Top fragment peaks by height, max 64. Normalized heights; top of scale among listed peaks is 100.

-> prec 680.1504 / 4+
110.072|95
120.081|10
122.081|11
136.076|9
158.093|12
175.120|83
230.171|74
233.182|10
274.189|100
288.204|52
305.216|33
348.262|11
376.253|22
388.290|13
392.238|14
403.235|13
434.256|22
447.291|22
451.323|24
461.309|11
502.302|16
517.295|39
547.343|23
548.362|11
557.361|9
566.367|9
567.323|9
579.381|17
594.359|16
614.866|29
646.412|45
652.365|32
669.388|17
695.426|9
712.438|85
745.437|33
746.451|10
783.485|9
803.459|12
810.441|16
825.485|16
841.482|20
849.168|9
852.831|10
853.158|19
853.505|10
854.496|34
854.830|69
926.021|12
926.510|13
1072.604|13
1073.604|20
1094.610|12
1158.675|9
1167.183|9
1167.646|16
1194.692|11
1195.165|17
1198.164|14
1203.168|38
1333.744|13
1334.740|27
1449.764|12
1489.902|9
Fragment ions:
* 120.081 = imm(F)
* 158.093 = y1-NH3
* 175.120 = y1
* 274.189 = y2
* 305.216 = cleaved tag
* 348.262 = a1
* 376.253 = b1
* 403.235 = y3
* 447.291 = b2
* 502.302 = y4
* 566.367 = a3
* 594.359 = b3
* 614.866 = b6²⁺
* 669.388 = b10³⁺
* 712.438 = y6
* 745.437 = y10²⁺
* 841.482 = y7
Proposed peptides:
* (+304.21)-AAFSK(+304.21)DESK(+304.21)EPIVEVR	near certain
Molecular formula: C103[13C]21H204N24[15N]6O36
Theoretical neutral mass: 2716.5581 Da
Error: +5.3 ppm
Explained intensity: 35%
Taxon: Mus musculus
Precursor neutral mass: 2716.572 Da
Order not fixed by the main ion series: S4-D6, E7-K9, P11-I12

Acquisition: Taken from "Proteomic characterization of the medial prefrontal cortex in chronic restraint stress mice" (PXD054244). Origin (species): Mus musculus. Conditions of this sample: material: medial prefrontal cortex. Digestion protease: trypsin. The mass spectrometer used for acquisition was Orbitrap Fusion Lumos.